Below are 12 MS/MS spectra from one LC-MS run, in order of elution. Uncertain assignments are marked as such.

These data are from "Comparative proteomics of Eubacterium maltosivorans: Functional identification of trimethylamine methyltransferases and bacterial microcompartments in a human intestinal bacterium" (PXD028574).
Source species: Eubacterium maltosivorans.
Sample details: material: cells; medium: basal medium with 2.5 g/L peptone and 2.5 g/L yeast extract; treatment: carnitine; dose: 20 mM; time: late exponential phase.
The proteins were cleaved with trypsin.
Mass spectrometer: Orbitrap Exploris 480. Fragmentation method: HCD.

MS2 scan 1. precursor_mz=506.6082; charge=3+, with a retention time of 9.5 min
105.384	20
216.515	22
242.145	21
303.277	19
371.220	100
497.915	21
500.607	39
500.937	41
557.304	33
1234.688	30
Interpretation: QYIEKDPALERR, 60%
Peak labels: y6^2+ = 371.220; parent-NH3^3+ = 500.937; parent-H2O^3+ = 500.607; y9^2+ = 557.304

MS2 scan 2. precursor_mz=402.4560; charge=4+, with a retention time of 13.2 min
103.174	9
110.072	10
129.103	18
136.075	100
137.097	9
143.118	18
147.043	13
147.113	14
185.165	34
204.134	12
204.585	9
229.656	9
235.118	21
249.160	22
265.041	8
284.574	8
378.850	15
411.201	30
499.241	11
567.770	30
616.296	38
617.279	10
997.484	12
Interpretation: YIVPHMKEQNYGK, 90%
PTMs: none
Formula: C73H111N19O20S
Precursor mass error: -1.5 ppm
Protein match: 3-oxoacyl-ACP reductase (CPZ25_012155, A0A4P9C8Y0)
Residues whose order the peaks leave open: Y1-V3, M6-Y11
Peak labels: Imm-Y = 136.075; y10^2+ = 616.296; y10^3+ = 411.201; y9^2+ = 567.770; a2 = 249.160; internal-PH = 235.118; y1-H2O = 129.103; y9^3+ = 378.850; y1 = 147.113; y8 = 997.484; y2 = 204.134; y8^2+ = 499.241; Imm-H = 110.072

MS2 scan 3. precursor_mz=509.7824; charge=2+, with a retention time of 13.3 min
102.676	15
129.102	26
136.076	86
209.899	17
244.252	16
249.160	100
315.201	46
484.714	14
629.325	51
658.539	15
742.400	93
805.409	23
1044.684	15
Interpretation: YIIGQEPAK, 90%
PTMs: none
Formula: C47H75N11O14
Precursor mass error: +0.7 ppm
Protein match: ATP-dependent protease ATPase subunit HslU (CPZ25_004790, A0A2A5TG64)
Residues whose order the peaks leave open: Y1-I2, G4-E6, P7-K9
Peak labels: a2 = 249.160; y7 = 742.400; Imm-Y = 136.076; y6 = 629.325; y3 = 315.201; y1-H2O = 129.102

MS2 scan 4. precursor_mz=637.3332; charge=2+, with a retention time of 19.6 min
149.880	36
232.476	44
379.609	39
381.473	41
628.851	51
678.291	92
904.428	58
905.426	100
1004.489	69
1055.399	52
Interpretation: VGLVNIGSEEEK, 90%
PTMs: none
Formula: C54H92N14O21
Precursor mass error: -3.4 ppm
Protein match: Phosphate acyltransferase (plsX, A0A4P9CF13)
Residues whose order the peaks leave open: V1-L3, N5-I6, G7-K12
Peak labels: y8 = 905.426; y6 = 678.291; y9 = 1004.489

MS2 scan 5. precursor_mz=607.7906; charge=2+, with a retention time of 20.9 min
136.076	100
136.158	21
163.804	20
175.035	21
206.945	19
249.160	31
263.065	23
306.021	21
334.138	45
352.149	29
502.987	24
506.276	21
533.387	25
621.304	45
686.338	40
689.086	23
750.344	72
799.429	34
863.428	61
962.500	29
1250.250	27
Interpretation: STYIEDIM[+15.9949]AR, 90%
PTMs: oxidation on M8
Formula: C51H83N13O19S
Precursor mass error: +1.4 ppm
Protein match: Enolase (eno, A0A4P9C965)
Residues whose order the peaks leave open: S1-Y3, I7-R10
Peak labels: Imm-Y = 136.076; y6 = 750.344; y7 = 863.428; y5 = 621.304; b3-H2O = 334.138; y7-CH4SO = 799.429; b3 = 352.149; y4 = 506.276

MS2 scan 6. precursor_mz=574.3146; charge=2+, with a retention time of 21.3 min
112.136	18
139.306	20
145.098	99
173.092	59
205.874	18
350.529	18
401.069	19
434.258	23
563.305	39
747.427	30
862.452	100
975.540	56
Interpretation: TAIDAIELSSK, 99%
PTMs: none
Formula: C49H86N12O19
Precursor mass error: +1.2 ppm
Protein match: Serine protease (CPZ25_006920, A0A4P9CAU1)
Residues whose order the peaks leave open: T1-A2, A5-I6, L8-K11
Peak labels: y8 = 862.452; a2 = 145.098; b2 = 173.092; y9 = 975.540; y5 = 563.305; y7 = 747.427; y4 = 434.258

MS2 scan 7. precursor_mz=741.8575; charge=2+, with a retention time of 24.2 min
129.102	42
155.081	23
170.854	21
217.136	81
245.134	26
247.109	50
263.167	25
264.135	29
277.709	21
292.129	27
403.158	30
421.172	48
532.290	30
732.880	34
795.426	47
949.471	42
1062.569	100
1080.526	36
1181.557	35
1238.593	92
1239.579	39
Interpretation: MIGTMTVNTEVMR, 90%
PTMs: none
Formula: C60H107N17O20S3
Precursor mass error: -2.4 ppm
Protein match: Argininosuccinate lyase (argH, A0A4P9C4N4)
Residues whose order the peaks leave open: M1-I2, T6-R13
Peak labels: y11 = 1238.593; a2 = 217.136; y8 = 949.471; y9 = 1080.526; y10 = 1181.557; b2 = 245.134

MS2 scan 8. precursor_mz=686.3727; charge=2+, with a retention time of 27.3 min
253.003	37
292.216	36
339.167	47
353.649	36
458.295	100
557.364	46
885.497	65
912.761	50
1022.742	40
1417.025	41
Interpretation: QNIMNVDVPTIK, 90%
PTMs: none
Formula: C59H102N16O19S
Precursor mass error: +5.9 ppm
Protein match: V-type ATP synthase subunit D (atpD, A0A4P9C6T3)
Residues whose order the peaks leave open: Q1-M4, N5-D7, P9-K12
Peak labels: y4 = 458.295; y8 = 885.497; b3-NH3 = 339.167; y5 = 557.364

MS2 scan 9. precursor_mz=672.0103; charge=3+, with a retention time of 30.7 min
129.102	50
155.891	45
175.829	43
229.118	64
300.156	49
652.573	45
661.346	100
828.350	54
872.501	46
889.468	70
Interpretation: IDAIPADQMGLDIGVETQK, 60%
Peak labels: y6 = 661.346; y8 = 889.468; b2 = 229.118; y1-H2O = 129.102; b3 = 300.156

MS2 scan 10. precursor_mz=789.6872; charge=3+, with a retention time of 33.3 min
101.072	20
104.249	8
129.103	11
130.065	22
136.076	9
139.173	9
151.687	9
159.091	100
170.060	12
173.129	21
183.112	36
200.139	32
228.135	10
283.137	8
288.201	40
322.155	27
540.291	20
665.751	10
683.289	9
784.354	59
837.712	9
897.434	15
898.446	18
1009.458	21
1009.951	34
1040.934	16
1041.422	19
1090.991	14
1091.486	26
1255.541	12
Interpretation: WYANDRDFADCLIEDHDIR, 90%
PTMs: none
Formula: C103H147N29O34S
Precursor mass error: +0.5 ppm
Protein match: Small ribosomal subunit protein uS3 (rpsC, A0A4P9C8C9)
Residues whose order the peaks leave open: A3-L12, E14-D15, H16-D17, I18-R19
Peak labels: Imm-W = 159.091; y6 = 784.354; y2 = 288.201; y17^2+ iso1 = 1009.951; a2 = 322.155; y18^2+ iso1 = 1091.486; y17^2+ = 1009.458; y4 = 540.291; y7 = 897.434; y18^2+ = 1090.991; Imm-Y = 136.076

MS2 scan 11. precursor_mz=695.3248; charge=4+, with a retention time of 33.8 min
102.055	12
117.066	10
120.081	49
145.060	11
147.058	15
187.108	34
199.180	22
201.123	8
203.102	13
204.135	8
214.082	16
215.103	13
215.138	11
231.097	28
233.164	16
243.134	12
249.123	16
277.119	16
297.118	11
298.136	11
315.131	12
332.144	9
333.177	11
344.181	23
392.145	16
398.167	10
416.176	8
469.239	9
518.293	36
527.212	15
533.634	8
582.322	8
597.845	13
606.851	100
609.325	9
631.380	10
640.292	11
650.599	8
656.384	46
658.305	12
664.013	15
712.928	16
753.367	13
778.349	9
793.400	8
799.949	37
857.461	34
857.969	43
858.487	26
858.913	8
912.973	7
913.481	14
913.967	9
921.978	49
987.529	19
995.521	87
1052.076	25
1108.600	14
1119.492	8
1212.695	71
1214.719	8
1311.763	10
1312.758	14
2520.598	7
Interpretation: DVVDLEEFDMHVNDKEFAEAAAQR, 60%
Peak labels: Imm-F = 120.081; a2 = 187.108; b2 = 215.103; Imm-E = 102.055; y15^2+ = 858.913; y14^2+ = 793.400

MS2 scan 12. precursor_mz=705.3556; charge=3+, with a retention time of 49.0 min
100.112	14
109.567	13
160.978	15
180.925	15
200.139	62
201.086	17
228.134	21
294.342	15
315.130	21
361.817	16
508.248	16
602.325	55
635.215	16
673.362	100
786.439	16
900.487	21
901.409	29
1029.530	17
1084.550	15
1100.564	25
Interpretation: NIDMDAQLIAENIAGQLER, 90%
PTMs: none
Formula: C88H148N26O32S
Precursor mass error: -1.1 ppm
Protein match: Small ribosomal subunit protein uS3 (rpsC, A0A4P9C8C9)
Residues whose order the peaks leave open: N1-I2, D3-L8, G15-R19
Peak labels: y6 = 673.362; a2 = 200.139; y5 = 602.325; b8 = 901.409; y10 = 1100.564; internal-DAQ = 315.130; b2 = 228.134; y8 = 900.487; y9 = 1029.530; internal-AE = 201.086; y7 = 786.439